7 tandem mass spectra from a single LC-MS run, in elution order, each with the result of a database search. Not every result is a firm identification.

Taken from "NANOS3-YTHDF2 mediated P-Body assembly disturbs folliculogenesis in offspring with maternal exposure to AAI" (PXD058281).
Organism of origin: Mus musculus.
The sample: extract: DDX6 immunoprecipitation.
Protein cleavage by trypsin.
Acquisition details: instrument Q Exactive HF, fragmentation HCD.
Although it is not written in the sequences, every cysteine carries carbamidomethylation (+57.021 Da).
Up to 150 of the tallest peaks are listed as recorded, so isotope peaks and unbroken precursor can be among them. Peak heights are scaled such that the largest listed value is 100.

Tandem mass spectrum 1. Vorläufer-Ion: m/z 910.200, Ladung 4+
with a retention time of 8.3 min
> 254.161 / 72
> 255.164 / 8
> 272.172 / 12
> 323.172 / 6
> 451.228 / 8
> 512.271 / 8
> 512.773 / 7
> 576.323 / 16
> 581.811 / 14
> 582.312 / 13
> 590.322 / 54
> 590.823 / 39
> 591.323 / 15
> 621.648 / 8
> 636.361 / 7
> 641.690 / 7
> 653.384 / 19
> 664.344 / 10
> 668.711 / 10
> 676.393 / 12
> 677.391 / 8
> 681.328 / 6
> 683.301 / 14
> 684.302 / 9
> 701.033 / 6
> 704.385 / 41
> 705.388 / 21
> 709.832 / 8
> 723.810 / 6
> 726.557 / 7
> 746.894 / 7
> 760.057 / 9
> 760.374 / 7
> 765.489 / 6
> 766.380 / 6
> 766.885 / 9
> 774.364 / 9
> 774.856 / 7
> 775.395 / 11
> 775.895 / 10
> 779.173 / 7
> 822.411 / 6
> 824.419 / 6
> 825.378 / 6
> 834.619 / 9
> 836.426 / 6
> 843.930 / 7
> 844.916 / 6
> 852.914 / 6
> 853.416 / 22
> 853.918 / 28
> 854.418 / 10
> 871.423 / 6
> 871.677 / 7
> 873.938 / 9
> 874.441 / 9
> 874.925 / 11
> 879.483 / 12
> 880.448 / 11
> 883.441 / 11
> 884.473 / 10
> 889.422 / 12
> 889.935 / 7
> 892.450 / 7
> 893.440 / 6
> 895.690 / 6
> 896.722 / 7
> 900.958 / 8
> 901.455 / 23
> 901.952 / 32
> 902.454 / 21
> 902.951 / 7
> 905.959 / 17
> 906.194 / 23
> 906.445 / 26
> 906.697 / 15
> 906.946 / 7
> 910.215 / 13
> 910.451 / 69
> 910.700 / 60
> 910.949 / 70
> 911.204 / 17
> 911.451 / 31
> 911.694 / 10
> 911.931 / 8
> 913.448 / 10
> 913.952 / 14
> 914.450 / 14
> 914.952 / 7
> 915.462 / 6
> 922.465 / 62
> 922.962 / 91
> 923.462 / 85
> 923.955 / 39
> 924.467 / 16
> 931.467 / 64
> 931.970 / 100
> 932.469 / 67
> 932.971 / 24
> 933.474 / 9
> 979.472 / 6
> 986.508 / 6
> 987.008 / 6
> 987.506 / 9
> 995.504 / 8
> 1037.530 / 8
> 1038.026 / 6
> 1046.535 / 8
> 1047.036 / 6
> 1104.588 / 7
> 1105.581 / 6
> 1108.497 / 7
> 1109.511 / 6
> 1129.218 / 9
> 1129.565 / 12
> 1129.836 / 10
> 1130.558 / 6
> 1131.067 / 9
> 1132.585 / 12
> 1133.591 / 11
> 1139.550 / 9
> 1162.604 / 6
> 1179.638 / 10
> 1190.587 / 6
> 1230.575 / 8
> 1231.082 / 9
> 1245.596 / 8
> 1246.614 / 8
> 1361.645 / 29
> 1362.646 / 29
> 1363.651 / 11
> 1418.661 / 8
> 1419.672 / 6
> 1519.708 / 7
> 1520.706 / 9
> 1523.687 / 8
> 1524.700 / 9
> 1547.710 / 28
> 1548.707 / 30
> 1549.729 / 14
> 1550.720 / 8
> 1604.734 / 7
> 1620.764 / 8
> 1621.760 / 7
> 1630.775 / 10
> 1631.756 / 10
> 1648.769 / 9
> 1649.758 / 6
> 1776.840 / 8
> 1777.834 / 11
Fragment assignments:
m/z 272.17: y2
m/z 653.38: y5
m/z 879.48: y7
m/z 1179.64: y10
m/z 590.32: y10++
m/z 746.89: y13++
m/z 775.40: y14++
m/z 931.47: y17++
m/z 995.50: y18++
m/z 254.16: b2
m/z 576.32: b5
m/z 704.39: b6
m/z 1132.59: b10
m/z 1246.61: b12
m/z 1361.65: b13
m/z 681.33: b13++
m/z 1418.66: b14
m/z 709.83: b14++
m/z 1547.71: b15
m/z 774.36: b15++
m/z 1648.77: b16
m/z 1776.84: b17
m/z 636.36: y5-NH3
m/z 1104.59: y9-H2O
m/z 1162.60: y10-NH3
m/z 581.81: y10-NH3++
m/z 766.38: y14-H2O++
m/z 766.89: y14-NH3++
m/z 873.94: y16-H2O++
m/z 922.47: y17-H2O++
m/z 922.96: y17-NH3++
m/z 1037.53: y19-NH3++
m/z 884.47: b8-H2O
m/z 986.51: b9-NH3
m/z 1630.78: b16-H2O
m/z 1631.76: b16-NH3
m/z 676.39: a6
m/z 1519.71: a15
m/z 1620.76: a16
m/z 905.96: precursor-NH3++++
m/z 323.17: internal PPQ
m/z 451.23: internal PPQQ
m/z 255.16: b2 M+1
m/z 582.31: y10-NH3++ M+1
m/z 590.82: y10++ M+1
m/z 591.32: y10++ M+2
m/z 677.39: a6 M+1
m/z 705.39: b6 M+1
m/z 775.90: y14++ M+1
m/z 874.44: y16-H2O++ M+1
m/z 923.46: y17-NH3++ M+1
m/z 931.97: y17++ M+1
m/z 932.47: y17++ M+2
m/z 932.97: y17++ M+3
m/z 1038.03: y19-NH3++ M+1
m/z 1133.59: b10 M+1
m/z 1362.65: b13 M+1
m/z 1363.65: b13 M+2
m/z 1419.67: b14 M+1
m/z 1520.71: a15 M+1
m/z 1548.71: b15 M+1
m/z 1621.76: a16 M+1
m/z 1777.83: b17 M+1
Proposed peptide: PRPPQQPTTEGGDGETKPSQGPTDGSRPEPQRPR (confidence 0.90)
Elemental formula: C150H241N51O55 | Bond coverage: 16 of 33 | Protein match: Y-box-binding protein 2 (Ybx2, Q9Z2C8) | Order not shown by the fragments: P1-R2, P3-Q5, P7-E10, P18-Q20, P22-D24, G25-R27, P28-E29, P30-R32, P33-R34

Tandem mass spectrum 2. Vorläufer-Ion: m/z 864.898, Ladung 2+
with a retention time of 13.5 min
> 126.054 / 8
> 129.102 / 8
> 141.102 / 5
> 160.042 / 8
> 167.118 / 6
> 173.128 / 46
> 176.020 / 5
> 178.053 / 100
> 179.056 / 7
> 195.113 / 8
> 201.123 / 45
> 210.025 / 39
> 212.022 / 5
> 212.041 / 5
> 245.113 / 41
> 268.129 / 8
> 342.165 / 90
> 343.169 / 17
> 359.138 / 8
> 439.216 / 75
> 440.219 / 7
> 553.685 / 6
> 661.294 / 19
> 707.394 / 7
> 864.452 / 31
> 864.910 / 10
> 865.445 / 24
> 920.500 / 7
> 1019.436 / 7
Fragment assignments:
m/z 245.11: y2
m/z 342.17: y3
m/z 439.22: y4
m/z 201.12: b2
m/z 173.13: a2
m/z 167.12: internal PP-CO
m/z 195.11: internal PP
m/z 359.14: internal PTC
m/z 661.29: internal PSTCSK
m/z 343.17: y3 M+1
m/z 440.22: y4 M+1
Proposed peptide: TVAPSTCSKPTCPPPE (confidence 0.85)
Elemental formula: C72H117N19O26S2 | Bond coverage: 4 of 15 | Order not shown by the fragments: T1-V2, A3-C12, P15-E16

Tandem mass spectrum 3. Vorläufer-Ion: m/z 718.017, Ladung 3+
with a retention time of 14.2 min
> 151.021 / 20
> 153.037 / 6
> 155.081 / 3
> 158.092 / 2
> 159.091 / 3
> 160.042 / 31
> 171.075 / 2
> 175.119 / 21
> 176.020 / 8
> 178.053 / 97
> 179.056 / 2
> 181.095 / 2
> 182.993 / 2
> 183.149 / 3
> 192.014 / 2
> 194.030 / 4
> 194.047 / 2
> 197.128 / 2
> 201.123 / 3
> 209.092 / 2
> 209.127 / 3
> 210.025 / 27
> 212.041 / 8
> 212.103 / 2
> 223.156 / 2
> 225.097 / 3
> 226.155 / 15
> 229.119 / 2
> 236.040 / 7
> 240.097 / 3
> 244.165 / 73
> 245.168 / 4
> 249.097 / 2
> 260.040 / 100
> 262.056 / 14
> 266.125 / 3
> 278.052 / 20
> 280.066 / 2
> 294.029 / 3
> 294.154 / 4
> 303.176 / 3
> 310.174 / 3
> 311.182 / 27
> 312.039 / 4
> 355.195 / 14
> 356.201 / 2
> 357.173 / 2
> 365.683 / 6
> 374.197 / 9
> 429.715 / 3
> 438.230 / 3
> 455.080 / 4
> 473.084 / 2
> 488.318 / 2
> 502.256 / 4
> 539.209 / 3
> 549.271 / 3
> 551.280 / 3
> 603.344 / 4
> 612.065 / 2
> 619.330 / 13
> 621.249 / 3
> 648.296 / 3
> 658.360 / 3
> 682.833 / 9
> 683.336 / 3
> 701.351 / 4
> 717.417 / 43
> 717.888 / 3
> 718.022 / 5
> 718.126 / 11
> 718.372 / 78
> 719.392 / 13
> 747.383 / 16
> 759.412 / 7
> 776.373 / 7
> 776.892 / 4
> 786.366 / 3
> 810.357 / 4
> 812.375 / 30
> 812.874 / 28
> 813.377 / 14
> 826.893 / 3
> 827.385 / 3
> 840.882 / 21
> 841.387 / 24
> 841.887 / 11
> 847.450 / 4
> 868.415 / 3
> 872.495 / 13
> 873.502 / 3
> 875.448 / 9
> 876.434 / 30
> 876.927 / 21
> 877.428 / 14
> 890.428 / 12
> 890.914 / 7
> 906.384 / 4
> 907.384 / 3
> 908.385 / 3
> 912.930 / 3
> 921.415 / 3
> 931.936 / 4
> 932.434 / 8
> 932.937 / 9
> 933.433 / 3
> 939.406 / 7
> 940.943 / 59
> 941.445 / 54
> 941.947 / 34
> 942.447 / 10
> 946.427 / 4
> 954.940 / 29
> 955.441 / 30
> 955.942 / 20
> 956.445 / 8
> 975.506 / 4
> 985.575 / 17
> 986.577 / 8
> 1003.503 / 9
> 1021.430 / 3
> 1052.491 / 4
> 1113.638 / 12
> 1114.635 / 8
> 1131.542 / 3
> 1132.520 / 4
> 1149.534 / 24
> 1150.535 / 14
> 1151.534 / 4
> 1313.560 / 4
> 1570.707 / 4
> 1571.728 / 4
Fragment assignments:
m/z 244.17: y2
m/z 939.41: y9
m/z 1052.49: y10
m/z 1149.53: y11
m/z 155.08: b2
m/z 311.18: b3
m/z 619.33: b6
m/z 747.38: b7
m/z 374.20: b7++
m/z 875.45: b8
m/z 438.23: b8++
m/z 1003.50: b9
m/z 502.26: b9++
m/z 682.83: b12++
m/z 812.38: b15++
m/z 840.88: b16++
m/z 890.43: b17++
m/z 954.94: b18++
m/z 226.16: y2-H2O
m/z 355.20: y3-H2O
m/z 357.17: y7-H2O++
m/z 1132.52: y11-NH3
m/z 912.93: y17-NH3++
m/z 294.15: b3-NH3
m/z 365.68: b7-NH3++
m/z 429.72: b8-NH3++
m/z 946.43: b18-NH3++
m/z 719.39: a7
m/z 847.45: a8
m/z 975.51: a9
m/z 621.25: internal PIE(+21.98)GSD
m/z 245.17: y2 M+1
m/z 356.20: y3-H2O M+1
m/z 683.34: b12++ M+1
m/z 812.87: b15++ M+1
m/z 813.38: b15++ M+2
m/z 841.39: b16++ M+1
m/z 841.89: b16++ M+2
m/z 955.44: b18++ M+1
m/z 955.94: b18++ M+2
m/z 956.45: b18++ M+3
m/z 1150.54: y11 M+1
m/z 1151.53: y11 M+2
Proposed peptide: GPRPPNQQQPIEGSDGVEPK, carrying a sodium ion in place of a proton (+21.982 Da) at an undetermined site (confidence 0.90)
Protein match: Y-box-binding protein 2 (Ybx2, Q9Z2C8)

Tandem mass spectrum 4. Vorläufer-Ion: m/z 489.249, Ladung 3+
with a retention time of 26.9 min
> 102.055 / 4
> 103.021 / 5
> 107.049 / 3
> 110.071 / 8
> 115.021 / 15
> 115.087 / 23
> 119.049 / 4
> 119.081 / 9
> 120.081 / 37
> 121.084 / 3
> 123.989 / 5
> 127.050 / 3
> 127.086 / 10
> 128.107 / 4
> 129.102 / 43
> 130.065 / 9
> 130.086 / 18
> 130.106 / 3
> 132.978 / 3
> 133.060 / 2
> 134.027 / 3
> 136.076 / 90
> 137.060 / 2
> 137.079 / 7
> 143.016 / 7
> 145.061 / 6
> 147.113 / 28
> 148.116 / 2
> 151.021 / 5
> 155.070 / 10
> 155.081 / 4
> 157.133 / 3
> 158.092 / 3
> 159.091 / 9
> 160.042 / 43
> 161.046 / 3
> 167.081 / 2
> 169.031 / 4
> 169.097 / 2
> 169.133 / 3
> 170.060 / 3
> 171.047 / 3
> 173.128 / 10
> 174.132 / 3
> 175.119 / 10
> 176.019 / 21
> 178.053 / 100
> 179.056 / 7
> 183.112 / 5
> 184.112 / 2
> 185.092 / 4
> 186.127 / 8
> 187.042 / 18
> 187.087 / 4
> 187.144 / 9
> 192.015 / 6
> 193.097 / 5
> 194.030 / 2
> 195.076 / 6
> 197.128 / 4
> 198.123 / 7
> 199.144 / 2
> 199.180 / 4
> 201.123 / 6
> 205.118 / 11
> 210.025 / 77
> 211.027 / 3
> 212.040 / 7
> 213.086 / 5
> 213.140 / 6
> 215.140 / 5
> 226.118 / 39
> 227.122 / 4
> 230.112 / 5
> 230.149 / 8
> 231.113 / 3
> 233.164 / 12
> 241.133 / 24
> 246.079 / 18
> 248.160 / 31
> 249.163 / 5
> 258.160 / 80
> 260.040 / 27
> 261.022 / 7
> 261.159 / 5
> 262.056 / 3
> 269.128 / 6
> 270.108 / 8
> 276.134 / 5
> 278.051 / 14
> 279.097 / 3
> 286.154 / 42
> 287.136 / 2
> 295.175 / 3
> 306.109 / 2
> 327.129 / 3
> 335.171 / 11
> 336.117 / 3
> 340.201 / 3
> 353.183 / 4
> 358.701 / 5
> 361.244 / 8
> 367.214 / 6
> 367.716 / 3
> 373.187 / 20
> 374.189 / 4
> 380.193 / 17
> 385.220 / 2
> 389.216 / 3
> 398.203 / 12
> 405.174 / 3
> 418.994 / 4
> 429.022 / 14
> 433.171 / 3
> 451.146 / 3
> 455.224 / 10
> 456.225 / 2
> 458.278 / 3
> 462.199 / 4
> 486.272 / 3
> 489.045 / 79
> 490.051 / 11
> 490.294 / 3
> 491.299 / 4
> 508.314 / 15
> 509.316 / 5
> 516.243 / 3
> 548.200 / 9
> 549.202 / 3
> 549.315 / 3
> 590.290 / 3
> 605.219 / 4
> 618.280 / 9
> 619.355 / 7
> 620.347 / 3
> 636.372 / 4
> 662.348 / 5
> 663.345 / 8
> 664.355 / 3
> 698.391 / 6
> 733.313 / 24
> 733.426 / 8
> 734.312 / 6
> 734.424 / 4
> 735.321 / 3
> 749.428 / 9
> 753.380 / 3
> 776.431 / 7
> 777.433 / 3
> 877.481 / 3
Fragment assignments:
m/z 147.11: y1
m/z 248.16: y2
m/z 361.24: y3
m/z 508.31: y4
m/z 636.37: y5
m/z 733.43: y6
m/z 367.21: y6++
m/z 186.13: b2
m/z 398.20: b4
m/z 455.22: b5
m/z 618.28: b6
m/z 733.31: b7
m/z 129.10: y1-H2O
m/z 130.09: y1-NH3
m/z 230.15: y2-H2O
m/z 358.70: y6-NH3++
m/z 169.10: b2-NH3
m/z 380.19: b4-H2O
m/z 590.29: a6
m/z 270.11: internal GPN(+0.98)
m/z 327.13: internal GPN(+0.98)G
m/z 336.12: internal N(+0.98)GY
m/z 373.19: internal PQF
m/z 389.22: internal QFI
m/z 433.17: internal PN(+0.98)GY
m/z 451.15: internal N(+0.98)GYD
m/z 486.27: internal PQFI
m/z 548.20: internal PN(+0.98)GYD
m/z 120.08: immonium F
m/z 136.08: immonium Y
m/z 121.08: immonium F M+1
m/z 130.11: y1-H2O M+1
m/z 137.08: immonium Y M+1
m/z 148.12: y1 M+1
m/z 249.16: y2 M+1
m/z 367.72: y6++ M+1
m/z 374.19: internal PQF M+1
m/z 456.23: b5 M+1
m/z 509.32: y4 M+1
m/z 549.20: internal PN(+0.98)GYD M+1
m/z 734.31: b7 M+1
m/z 734.42: y6 M+1
m/z 735.32: b7 M+2
Proposed peptide: KGPN(+0.98)GYDPQFITK (confidence 0.98)
Elemental formula: C67H100N16O21 | Bond coverage: 10 of 12 | Protein match: Putative helicase MOV-10 (Mov10, P23249) | Order not shown by the fragments: K1-G2, P3-N4

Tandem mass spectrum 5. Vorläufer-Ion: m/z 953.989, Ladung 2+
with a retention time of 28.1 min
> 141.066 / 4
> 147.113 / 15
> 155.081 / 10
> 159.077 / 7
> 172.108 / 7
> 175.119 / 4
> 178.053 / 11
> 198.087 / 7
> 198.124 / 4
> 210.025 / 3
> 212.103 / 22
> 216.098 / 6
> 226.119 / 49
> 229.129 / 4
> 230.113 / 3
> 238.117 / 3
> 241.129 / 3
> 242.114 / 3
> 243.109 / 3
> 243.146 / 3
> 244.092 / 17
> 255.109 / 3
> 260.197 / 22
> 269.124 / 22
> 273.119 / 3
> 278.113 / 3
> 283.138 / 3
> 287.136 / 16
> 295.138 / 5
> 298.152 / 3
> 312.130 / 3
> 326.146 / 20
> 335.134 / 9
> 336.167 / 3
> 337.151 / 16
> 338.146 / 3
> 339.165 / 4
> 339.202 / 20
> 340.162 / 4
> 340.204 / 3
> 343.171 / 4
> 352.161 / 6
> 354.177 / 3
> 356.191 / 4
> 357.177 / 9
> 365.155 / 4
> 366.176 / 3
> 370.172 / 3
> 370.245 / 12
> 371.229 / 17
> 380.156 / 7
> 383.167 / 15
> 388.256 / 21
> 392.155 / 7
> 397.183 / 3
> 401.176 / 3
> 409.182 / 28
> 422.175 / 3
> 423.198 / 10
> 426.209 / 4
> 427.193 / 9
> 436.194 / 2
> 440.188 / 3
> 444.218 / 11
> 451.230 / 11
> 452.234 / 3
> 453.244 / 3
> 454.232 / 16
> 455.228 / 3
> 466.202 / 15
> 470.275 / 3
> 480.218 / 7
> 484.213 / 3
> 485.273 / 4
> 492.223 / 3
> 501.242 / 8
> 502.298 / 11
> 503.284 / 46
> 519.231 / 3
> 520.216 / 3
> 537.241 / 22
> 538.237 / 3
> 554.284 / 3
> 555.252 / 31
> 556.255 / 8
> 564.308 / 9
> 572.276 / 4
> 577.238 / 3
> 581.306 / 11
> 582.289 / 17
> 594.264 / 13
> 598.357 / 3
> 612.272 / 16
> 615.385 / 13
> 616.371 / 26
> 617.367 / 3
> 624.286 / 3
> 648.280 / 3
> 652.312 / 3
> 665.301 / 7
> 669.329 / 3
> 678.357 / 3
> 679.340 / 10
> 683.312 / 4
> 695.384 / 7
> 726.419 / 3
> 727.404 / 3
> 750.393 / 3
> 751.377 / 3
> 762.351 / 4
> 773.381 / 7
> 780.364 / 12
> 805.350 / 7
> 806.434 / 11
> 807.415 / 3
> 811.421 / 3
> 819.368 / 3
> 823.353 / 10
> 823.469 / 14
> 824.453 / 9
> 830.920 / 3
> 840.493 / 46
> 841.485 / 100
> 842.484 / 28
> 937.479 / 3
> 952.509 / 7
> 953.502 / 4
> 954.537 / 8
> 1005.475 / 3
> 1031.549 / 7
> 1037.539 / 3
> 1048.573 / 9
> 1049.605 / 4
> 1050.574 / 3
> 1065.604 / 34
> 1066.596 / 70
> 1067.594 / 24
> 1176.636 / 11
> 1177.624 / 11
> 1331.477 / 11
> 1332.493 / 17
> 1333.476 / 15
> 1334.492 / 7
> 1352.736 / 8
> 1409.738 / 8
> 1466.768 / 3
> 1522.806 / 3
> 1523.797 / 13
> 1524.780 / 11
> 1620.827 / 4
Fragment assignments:
m/z 147.11: y1
m/z 260.20: y2
m/z 388.26: y3
m/z 503.28: y4
m/z 616.37: y5
m/z 841.49: y7
m/z 1066.60: y9
m/z 1352.74: y12
m/z 1409.74: y13
m/z 1466.77: y14
m/z 1523.80: y15
m/z 1620.83: y16
m/z 159.08: b2
m/z 230.11: b3
m/z 287.14: b4
m/z 555.25: b8
m/z 612.27: b9
m/z 370.25: y3-H2O
m/z 371.23: y3-NH3
m/z 485.27: y4-H2O
m/z 727.40: y6-NH3
m/z 824.45: y7-NH3
m/z 1177.62: y10-NH3
m/z 830.92: y17-NH3++
m/z 141.07: b2-H2O
m/z 212.10: b3-H2O
m/z 269.12: b4-H2O
m/z 366.18: b5-H2O
m/z 423.20: b6-H2O
m/z 480.22: b7-H2O
m/z 537.24: b8-H2O
m/z 594.26: b9-H2O
m/z 155.08: internal GP
m/z 198.09: internal SAG-H2O
m/z 198.12: internal QP-CO
m/z 216.10: internal SAG
m/z 226.12: internal QP
m/z 244.09: internal N(+0.98)Q
m/z 273.12: internal GGGT
m/z 283.14: internal AGPG
m/z 326.15: internal PGGGG
m/z 339.20: internal PQL
m/z 354.18: internal QPQ
m/z 357.18: internal QLN(+0.98)
m/z 427.19: internal PGGGGT
m/z 451.23: internal QPQP
m/z 454.23: internal PQLN(+0.98)
m/z 455.23: internal TQPQ
m/z 582.29: internal PQLN(+0.98)Q
m/z 679.34: internal PQPQLN(+0.98)
m/z 340.20: internal PQL M+1
m/z 452.23: internal QPQP M+1
m/z 556.26: b8 M+1
m/z 842.48: y7 M+1
m/z 1067.59: y9 M+1
Proposed peptide: ASAGPGGGGTQPQPQLN(+0.98)QLK (confidence 0.90)
Elemental formula: C80H131N25O29 | Bond coverage: 15 of 19 | Protein match: Probable ATP-dependent RNA helicase DDX6 (Ddx6, P54823) | Order not shown by the fragments: A1-S2, T10-Q11, P12-Q13, P14-Q15

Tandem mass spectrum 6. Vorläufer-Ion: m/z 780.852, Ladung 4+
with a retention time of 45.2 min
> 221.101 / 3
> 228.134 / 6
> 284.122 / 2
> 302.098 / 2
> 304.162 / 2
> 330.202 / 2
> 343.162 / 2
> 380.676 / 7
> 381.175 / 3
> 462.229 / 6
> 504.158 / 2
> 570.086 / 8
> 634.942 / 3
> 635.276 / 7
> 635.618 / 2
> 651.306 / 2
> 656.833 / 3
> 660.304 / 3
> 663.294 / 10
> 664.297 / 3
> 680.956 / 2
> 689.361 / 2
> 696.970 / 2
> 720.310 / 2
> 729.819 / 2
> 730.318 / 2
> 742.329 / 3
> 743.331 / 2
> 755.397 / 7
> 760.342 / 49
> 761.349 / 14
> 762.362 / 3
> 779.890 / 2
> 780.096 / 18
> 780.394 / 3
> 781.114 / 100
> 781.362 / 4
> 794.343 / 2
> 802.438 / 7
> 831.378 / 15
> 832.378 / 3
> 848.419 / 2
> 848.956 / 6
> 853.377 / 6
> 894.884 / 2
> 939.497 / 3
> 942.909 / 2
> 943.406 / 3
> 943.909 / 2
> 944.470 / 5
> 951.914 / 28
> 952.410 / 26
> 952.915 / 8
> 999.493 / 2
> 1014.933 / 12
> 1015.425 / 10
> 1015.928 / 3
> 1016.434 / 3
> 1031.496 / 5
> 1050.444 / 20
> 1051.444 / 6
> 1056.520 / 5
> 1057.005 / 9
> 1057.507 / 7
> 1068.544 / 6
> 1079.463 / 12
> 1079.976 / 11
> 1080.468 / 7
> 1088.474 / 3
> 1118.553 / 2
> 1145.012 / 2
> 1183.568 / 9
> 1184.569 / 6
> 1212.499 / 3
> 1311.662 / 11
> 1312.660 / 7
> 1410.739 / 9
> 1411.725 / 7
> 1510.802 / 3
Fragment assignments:
m/z 304.16: y2
m/z 663.29: y5
m/z 760.34: y6
m/z 380.68: y6++
m/z 831.38: y7
m/z 944.47: y8
m/z 1031.50: y9
m/z 1050.44: b10
m/z 729.82: b13++
m/z 794.34: b14++
m/z 951.91: b17++
m/z 634.94: b17+++
m/z 696.97: b18+++
m/z 1088.47: b19++
m/z 1145.01: b20++
m/z 853.38: b23+++
m/z 742.33: y6-H2O
m/z 942.91: b17-H2O++
m/z 943.41: b17-NH3++
m/z 1079.46: b19-H2O++
m/z 381.18: y6++ M+1
m/z 635.28: b17+++ M+1
m/z 664.30: y5 M+1
m/z 730.32: b13++ M+1
m/z 743.33: y6-H2O M+1
m/z 761.35: y6 M+1
m/z 832.38: y7 M+1
m/z 943.91: b17-NH3++ M+1
m/z 952.41: b17++ M+1
m/z 952.92: b17++ M+2
m/z 1051.44: b10 M+1
Proposed peptide: RGPGYTSESDHRDELSDWSLAPTEEER via the M+1 peak (confidence 0.90)
Elemental formula: C130H195N39O51 | Bond coverage: 11 of 26 | Protein match: Isoform 2 of Fragile X messenger ribonucleoprotein 1 (Fmr1, P35922-2) | Order not shown by the fragments: R1-D10, H11-D13, L15-D17, E26-R27

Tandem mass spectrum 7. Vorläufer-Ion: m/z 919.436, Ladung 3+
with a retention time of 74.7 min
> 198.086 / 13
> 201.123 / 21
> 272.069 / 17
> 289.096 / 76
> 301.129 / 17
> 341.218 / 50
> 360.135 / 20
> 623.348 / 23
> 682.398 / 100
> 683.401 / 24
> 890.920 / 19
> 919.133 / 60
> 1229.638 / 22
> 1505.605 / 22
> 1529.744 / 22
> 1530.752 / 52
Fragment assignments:
m/z 341.22: y3
m/z 623.35: y6
m/z 289.10: b2
m/z 272.07: b2-NH3
Proposed peptide: CQTSQSIDDYLSWYQQKPGQPPK via the M+2 peak (confidence 0.60)